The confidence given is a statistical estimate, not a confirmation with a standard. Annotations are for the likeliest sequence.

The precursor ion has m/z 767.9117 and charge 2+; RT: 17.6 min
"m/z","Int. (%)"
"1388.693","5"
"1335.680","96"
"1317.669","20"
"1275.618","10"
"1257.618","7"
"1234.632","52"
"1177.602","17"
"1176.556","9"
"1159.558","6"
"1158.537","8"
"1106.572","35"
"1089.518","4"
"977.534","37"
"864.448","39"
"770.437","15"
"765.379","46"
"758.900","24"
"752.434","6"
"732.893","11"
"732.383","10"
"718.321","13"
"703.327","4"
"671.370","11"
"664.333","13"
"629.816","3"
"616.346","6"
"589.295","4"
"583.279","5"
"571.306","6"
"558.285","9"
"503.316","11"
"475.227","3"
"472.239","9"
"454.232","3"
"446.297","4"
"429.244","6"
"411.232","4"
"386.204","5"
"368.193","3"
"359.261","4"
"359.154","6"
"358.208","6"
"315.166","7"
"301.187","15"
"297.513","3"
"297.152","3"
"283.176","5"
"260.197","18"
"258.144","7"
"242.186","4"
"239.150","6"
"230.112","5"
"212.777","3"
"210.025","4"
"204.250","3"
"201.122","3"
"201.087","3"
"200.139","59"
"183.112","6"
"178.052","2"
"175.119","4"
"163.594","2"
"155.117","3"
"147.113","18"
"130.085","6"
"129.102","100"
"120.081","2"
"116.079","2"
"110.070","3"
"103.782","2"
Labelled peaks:
129.102,y1-H2O
1335.680,y13
200.139,b2
1234.632,y12
765.379,y7
864.448,y8
977.534,y9
1106.572,y10
758.900,p-H2O++
1317.669,y13-H2O
147.113,y1
260.197,y2
1177.602,y11
770.437,b8
301.187,b3
664.333,y6
671.370,b7
503.316,y5
1275.618,b13
732.383,y14++
558.285,b6
1176.556,b12
1158.537,b12-H2O
1257.618,b13-H2O
359.154,TGAE internal
429.244,b5
130.085,y1-NH3
752.434,b8-H2O
358.208,b4
183.112,b2-NH3
283.176,b3-H2O
230.112,TGA internal
1388.693,b14
242.186,y2-H2O
446.297,y4
359.261,y3
411.232,b5-H2O
1089.518,b11
201.122,VT internal
201.087,AE internal
Sequence: AKTGAELVTC[Carboxymethyl]GSVLK
ID confidence: 0.99
Modified residues: carboxymethylation on C10
Elemental formula: C65H115N17O23S
Matched intensity: 84%
Bond coverage: 14 of 14
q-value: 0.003
Observed mass: 1533.809 Da
Specificity: one end was not made by the enzyme

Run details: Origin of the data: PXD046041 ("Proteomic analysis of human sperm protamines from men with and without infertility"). The sample analysed here came from Homo sapiens. Protease: trypsin. The peptides were measured on Orbitrap Fusion Lumos.